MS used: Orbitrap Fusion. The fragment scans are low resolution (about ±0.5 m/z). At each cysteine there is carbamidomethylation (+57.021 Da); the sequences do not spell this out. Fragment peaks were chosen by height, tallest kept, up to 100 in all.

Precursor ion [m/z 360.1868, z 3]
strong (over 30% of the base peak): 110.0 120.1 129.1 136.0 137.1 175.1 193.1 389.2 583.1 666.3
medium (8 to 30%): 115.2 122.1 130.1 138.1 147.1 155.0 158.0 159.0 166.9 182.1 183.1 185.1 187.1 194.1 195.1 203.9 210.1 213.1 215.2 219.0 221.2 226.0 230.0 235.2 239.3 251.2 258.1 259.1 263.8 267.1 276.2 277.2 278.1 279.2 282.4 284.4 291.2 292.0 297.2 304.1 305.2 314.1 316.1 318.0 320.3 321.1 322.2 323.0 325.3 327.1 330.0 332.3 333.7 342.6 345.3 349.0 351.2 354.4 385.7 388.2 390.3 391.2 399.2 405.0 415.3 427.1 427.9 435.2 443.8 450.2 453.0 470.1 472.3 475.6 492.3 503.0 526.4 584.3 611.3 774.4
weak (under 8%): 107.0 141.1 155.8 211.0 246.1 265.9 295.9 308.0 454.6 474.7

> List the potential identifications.
#1 KGYM(ox)GHLTR: secure, 99%

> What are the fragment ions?
110.0 imm(H); 136.0 imm(Y); 158.0 a2 or y1-NH3; 175.1 y1; 263.8 y4 2+; 276.2 y2; 349.0 b3; 389.2 y3; 390.3 y3 isotope; 526.4 y4; 583.1 y5

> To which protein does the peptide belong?
Serine/threonine-protein phosphatase 6 regulatory subunit 1 (PPP6R1, Q9UPN7), residues 461 to 469.

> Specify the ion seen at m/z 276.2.
Ion y2 is the peak at m/z 276.2: the last 2 residues (TR), charge 1+.

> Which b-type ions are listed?
b3.

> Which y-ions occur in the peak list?
y1, y2, y3, y4 and y5.